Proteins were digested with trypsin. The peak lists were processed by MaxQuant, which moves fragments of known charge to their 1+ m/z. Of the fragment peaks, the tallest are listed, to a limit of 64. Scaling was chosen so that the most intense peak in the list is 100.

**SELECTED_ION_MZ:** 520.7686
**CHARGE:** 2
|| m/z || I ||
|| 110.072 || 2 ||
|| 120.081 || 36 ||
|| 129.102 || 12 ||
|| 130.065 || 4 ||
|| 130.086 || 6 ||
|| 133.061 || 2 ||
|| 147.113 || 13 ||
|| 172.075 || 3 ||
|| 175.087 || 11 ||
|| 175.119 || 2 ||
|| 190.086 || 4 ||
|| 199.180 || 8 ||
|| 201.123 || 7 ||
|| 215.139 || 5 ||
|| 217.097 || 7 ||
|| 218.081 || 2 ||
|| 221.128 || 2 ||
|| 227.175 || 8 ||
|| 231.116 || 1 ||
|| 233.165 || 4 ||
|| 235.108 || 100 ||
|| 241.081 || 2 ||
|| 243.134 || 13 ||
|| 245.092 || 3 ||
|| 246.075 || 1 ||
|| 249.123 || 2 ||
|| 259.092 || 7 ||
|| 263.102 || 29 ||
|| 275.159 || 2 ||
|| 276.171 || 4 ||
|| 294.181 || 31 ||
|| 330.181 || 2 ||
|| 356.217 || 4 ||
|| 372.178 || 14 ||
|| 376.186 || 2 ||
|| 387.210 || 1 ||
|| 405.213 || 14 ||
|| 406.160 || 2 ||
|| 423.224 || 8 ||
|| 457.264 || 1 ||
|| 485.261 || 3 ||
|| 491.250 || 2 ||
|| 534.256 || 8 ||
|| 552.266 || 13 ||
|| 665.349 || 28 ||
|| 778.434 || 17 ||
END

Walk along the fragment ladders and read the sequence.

The 2+ precursor ion, m/z 520.7686, has neutral mass 1039.523 Da.

For the y series, read from the C-terminus and start from water plus a proton (19.018):
y1 147.113: +128.095 = K
y2 294.181: +147.068 = F
y3 423.224: +129.043 = E
y4 552.266: +129.042 = E
y5 665.349: +113.083 = L/I
y6 778.434: +113.085 = L/I
Last y -> MH+ (whole peptide): 262.10 = a gap that may be D + F, or M + M (this step gives no order)

The b ladder begins at 1.007 (a proton) and is read from the N-terminus:
b2 263.102: +262.095 = a gap that may be D + F, or M + M (this step gives no order)
b3 376.186: +113.084 = L/I

Putting the steps together: <262.095>LLEEFK. This is not a full sequence. Each L may be isoleucine.

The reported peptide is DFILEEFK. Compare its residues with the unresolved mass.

262.095 = DF (calculated 262.095)
The whole peptide comes to 1039.523 Da, against 1039.523 measured.

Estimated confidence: near certain
Peak assignments: imm F at 120.081, y1-H2O at 129.102, y1-NH3 at 130.086, y1 at 147.113, internal-IL-CO at 199.180, internal-LE-CO at 215.139, internal-IL at 227.175, a2 at 235.108, internal-EE-H2O at 241.081, internal-LE at 243.134, b2-H2O at 245.092, internal-EE at 259.092, b2 at 263.102, y2-H2O at 276.171, y2 at 294.181, internal-ILE at 356.217, internal-LEE at 372.178, b3 at 376.186, y3-H2O at 405.213, internal-EEF at 406.160, y3 at 423.224, internal-ILEE at 485.261, y4-H2O at 534.256, y4 at 552.266, y5 at 665.349, y6 at 778.434